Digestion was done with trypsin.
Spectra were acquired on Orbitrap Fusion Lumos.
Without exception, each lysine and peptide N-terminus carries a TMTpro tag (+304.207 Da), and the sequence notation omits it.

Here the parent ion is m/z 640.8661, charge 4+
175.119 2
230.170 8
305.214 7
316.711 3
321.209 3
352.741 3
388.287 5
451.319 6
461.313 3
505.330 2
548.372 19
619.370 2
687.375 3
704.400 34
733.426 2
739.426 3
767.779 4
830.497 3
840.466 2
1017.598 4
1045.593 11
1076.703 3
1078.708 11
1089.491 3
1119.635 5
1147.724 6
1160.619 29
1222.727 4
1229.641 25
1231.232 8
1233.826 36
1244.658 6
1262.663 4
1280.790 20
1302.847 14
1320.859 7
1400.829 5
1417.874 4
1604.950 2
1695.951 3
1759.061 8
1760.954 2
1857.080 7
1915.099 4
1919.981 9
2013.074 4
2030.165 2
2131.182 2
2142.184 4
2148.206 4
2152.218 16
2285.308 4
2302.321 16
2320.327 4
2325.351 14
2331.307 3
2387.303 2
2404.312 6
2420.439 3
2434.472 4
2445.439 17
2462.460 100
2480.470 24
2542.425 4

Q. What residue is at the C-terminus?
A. Residue: lysine (K).

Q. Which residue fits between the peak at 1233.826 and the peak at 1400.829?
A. Measured gap 167.003 versus residue mass 166.998: a match to serine (S) with phosphorylation.

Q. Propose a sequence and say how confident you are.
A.
1) RAGDVLEDS(ph)PKRPK (confident)

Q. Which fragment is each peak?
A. y1 451.319; y2 548.372; y3(2+) 352.741; y5 1233.826; y6 1400.829; b1 461.313; b4 704.400; b7 1045.593; b8 1160.619; b12 2013.074; y6-98 1302.847; y7-98 1417.874; y9-98(2+) 830.497; y10-98 1759.061; b4-17 687.375; b9-98 1229.641; b12-98 1915.099; a7 1017.598; cleaved tag 305.214

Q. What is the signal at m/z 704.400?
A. The annotation at m/z 704.400 is b4, which stands for the first 4 residues (RAGD), charge 1+.

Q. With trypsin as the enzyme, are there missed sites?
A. Missed sites: 2, after R1 and K11.

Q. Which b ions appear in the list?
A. b1, b4, b7, b8 and b12.